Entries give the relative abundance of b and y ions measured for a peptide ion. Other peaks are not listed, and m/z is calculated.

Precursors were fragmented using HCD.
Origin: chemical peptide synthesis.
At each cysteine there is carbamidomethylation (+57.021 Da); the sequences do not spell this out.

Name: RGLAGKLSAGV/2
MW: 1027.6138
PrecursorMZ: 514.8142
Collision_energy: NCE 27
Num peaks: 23
118.086 98 y_1
175.108 442 y_2
214.130 13 b_2
246.145 238 y_3
292.187 57 b_6++
327.214 90 b_3
333.177 256 y_4
348.729 149 b_7++
392.245 467 b_8++
398.251 223 b_4
427.764 999 b_9++
446.261 114 y_5
455.272 194 b_5
456.275 458 b_10++
574.356 21 y_6
583.367 492 b_6
631.377 40 y_7
696.452 587 b_7
783.484 216 b_8
815.499 10 y_9
854.521 83 b_9
872.520 53 y_10
911.542 23 b_10

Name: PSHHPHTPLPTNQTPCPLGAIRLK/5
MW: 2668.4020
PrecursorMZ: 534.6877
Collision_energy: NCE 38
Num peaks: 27
147.113 354 y_1
185.092 127 b_2
260.197 115 y_2
322.151 61 b_3
329.224 43 y_6++
347.164 48 b_6++
375.558 86 y_10+++
397.688 108 b_7++
434.292 174 y_8++
439.555 54 b_12+++
459.210 203 b_4
502.757 471 b_9++
514.308 139 y_9++
556.263 48 b_5
562.834 253 y_10++
600.419 111 y_5
601.807 54 b_11++
613.358 49 y_11++
657.441 687 y_6
658.828 102 b_12++
693.322 98 b_6
770.525 185 y_7
794.369 102 b_7
867.577 999 y_8
1004.506 135 b_9
1027.608 113 y_9
1124.661 102 y_10

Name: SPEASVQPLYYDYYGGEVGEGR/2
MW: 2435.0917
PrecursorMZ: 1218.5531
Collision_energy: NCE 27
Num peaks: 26
185.092 84 b_2
232.140 80 y_2
314.135 178 b_3
361.183 27 y_3
385.172 218 b_4
418.204 124 y_4
472.204 163 b_5
517.273 70 y_5
571.272 195 b_6
699.331 454 b_7
703.337 43 y_7
760.358 156 y_8
869.391 50 y_15++
909.468 64 b_9
923.422 102 y_9
933.421 50 y_16++
1072.531 63 b_10
1086.485 196 y_10
1201.512 213 y_11
1235.594 37 b_11
1364.575 278 y_12
1527.639 214 y_13
1640.723 56 y_14
1737.776 999 y_15
1865.834 184 y_16
1964.902 63 y_17

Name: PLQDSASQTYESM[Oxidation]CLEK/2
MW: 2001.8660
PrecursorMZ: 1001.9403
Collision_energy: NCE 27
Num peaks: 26
147.113 250 y_1
211.144 503 b_2
276.155 146 y_2
339.203 999 b_3
389.239 169 y_3
454.230 967 b_4
541.262 361 b_5
549.270 234 y_4
612.299 422 b_6
696.294 154 y_11++
696.305 154 y_5
699.331 221 b_7
783.338 539 y_6
827.389 205 b_8
896.872 238 y_15++
912.380 511 y_7
928.437 270 b_9
953.414 128 y_16++
1075.443 440 y_8
1176.491 723 y_9
1220.543 173 b_11
1304.550 242 y_10
1391.582 754 y_11
1462.619 256 y_12
1549.651 370 y_13
1664.678 209 y_14

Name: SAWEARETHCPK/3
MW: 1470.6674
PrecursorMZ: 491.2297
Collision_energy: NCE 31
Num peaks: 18
147.113 18 y_1
159.076 150 b_2
244.166 185 y_2
271.131 6 y_4++
321.655 13 y_5++
345.156 14 b_3
404.196 60 y_3
464.227 16 y_7++
499.745 180 y_8++
541.255 17 y_4
564.267 401 y_9++
642.303 13 y_5
657.306 999 y_10++
692.825 138 y_11++
771.345 5 y_6
830.379 6 b_7
998.484 5 y_8
1127.526 4 y_9

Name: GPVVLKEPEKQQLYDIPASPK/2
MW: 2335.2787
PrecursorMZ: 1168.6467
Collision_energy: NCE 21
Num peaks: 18
244.166 78 y_2
353.218 123 b_4
466.302 158 b_5
499.287 999 y_5
594.397 209 b_6
612.372 964 y_6
723.440 572 b_7
727.398 77 y_7
919.507 94 b_16++
935.999 102 y_16++
992.541 95 y_17++
1003.552 88 b_18++
1042.075 110 y_18++
1047.068 395 b_19++
1387.758 100 y_12
1613.853 400 y_14
1724.922 471 b_15
1838.006 337 b_16

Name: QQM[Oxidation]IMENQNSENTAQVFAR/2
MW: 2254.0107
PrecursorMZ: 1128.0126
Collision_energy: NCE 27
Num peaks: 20
175.119 308 y_1
246.156 506 y_2
257.124 253 b_2
393.224 999 y_3
492.293 564 y_4
517.244 95 b_4
620.352 400 y_5
691.389 428 y_6
777.327 97 b_6
792.436 270 y_7
891.370 88 b_7
906.479 379 y_8
999.954 85 y_17++
1035.522 155 y_9
1122.554 550 y_10
1236.597 804 y_11
1364.655 360 y_12
1478.698 766 y_13
1607.741 598 y_14
1738.781 348 y_15

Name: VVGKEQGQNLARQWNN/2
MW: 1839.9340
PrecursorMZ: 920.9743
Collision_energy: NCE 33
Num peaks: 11
199.144 410 b_2
384.261 316 b_4
513.303 613 b_5
704.886 363 b_13++
717.343 417 y_5
788.380 686 y_6
793.395 497 y_13++
821.906 715 y_14++
1200.587 999 y_10
1328.645 649 y_11
1457.688 780 y_12

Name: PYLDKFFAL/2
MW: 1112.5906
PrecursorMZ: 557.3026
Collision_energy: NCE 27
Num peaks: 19
132.102 279 y_1
203.139 314 y_2
261.123 970 b_2
350.207 52 y_3
374.207 181 b_3
382.703 40 b_6++
456.237 128 b_7++
489.234 174 b_4
491.755 274 b_8++
497.276 38 y_4
508.776 15 y_8++
617.329 125 b_5
625.371 123 y_5
740.398 390 y_6
764.398 164 b_6
853.482 999 y_7
911.466 195 b_7
982.503 193 b_8
1016.545 538 y_8

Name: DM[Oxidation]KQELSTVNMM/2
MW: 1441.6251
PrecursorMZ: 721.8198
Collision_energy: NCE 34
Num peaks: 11
150.058 999 y_1
263.070 284 b_2
281.099 612 y_2
395.142 124 y_3
475.218 141 b_8++
519.223 225 b_4
581.774 118 b_10++
648.266 266 b_5
761.350 368 b_6
949.430 130 b_8
1162.541 123 b_10

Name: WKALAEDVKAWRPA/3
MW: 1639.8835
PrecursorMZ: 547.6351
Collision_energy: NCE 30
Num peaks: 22
187.108 114 y_2
315.182 71 b_2
343.209 49 y_3
364.714 116 y_6++
386.219 52 b_3
414.248 244 y_7++
471.761 40 y_8++
529.288 114 y_4
536.283 62 y_9++
571.801 192 y_10++
600.325 386 y_5
628.343 210 y_11++
663.862 999 y_12++
727.899 271 b_12++
727.909 271 y_13++
728.420 391 y_6
814.409 92 b_7
827.489 39 y_7
913.478 23 b_8
942.516 49 y_8
1071.558 34 y_9
1142.595 38 y_10

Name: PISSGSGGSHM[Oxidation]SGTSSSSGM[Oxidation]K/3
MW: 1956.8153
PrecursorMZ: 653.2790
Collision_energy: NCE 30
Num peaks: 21
147.113 15 y_1
211.144 42 b_2
294.148 15 y_2
298.176 199 b_3
351.170 19 y_3
385.208 92 b_4
434.201 37 b_10++
438.202 19 y_4
507.719 52 b_11++
525.234 26 y_5
551.235 20 b_12++
612.266 32 y_6
614.750 22 y_12++
699.298 33 y_7
715.288 83 y_15++
758.804 38 y_16++
787.315 339 y_17++
830.831 999 y_18++
857.367 63 y_9
944.399 61 y_10
1091.434 31 y_11